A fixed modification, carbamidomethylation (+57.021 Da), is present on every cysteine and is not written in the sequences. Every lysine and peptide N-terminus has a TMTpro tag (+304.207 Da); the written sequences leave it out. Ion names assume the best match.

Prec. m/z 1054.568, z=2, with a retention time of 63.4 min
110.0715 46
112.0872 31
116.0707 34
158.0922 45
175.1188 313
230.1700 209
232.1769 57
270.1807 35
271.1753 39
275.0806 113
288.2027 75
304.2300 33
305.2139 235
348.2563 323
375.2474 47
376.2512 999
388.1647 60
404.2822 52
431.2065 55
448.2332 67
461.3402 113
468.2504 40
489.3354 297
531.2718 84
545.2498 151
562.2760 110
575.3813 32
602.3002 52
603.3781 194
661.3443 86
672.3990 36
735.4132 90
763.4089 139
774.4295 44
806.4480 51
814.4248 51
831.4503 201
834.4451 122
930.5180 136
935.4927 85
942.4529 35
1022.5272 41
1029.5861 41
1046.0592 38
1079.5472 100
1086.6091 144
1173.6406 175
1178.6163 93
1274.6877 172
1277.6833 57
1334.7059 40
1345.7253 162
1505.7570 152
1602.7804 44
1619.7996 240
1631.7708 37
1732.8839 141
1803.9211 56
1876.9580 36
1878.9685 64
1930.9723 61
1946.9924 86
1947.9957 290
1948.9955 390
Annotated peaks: imm. R-17 = 112.0872, y1-17 = 158.0922, y1 = 175.1188, int. VGL = 270.1807, y2-17 = 271.1753, int. NC = 275.0806, y2 = 288.2027, tag ion = 305.2139, a1 = 348.2563, b1 = 376.2512, int. INC = 388.1647, y3-17 = 431.2065, y3 = 448.2332, a2 = 461.3402, b2 = 489.3354, y4-17 = 545.2498, y4 = 562.2760, a3 = 575.3813, b3 = 603.3781, y5 = 661.3443, a4 = 735.4132, b4 = 763.4089, y6 = 774.4295, a5 = 806.4480, y7-17 = 814.4248, y7 = 831.4503, b5 = 834.4451, y8 = 930.5180, b6 = 935.4927, b7 = 1022.5272, y9 = 1029.5861, p-17^2 = 1046.0592, b8 = 1079.5472, y10 = 1086.6091, y11 = 1173.6406, b9 = 1178.6163, y12 = 1274.6877, b10 = 1277.6833, b11 = 1334.7059, y13 = 1345.7253, y14 = 1505.7570, y15-17 = 1602.7804, y15 = 1619.7996, y16 = 1732.8839
Hits: {"AINCATSGVVGLVNCLR": 0.99}
Modifications: only the fixed ones; Molecular formula: C82[13C]7H155N25[15N]2O27S2; Intensity explained: 77%; Source protein: Fatty acid synthase (FASN, P49327); Residues: 1445-1461; Precursor neutral mass: 2107.121 Da

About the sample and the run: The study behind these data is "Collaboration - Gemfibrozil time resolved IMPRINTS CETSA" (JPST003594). Sample origin: Homo sapiens. Conditions of this sample: strain: PC3; fraction: 18. Proteins were proteolysed with trypsin. Recorded with HCD fragmentation (instrument: Q Exactive).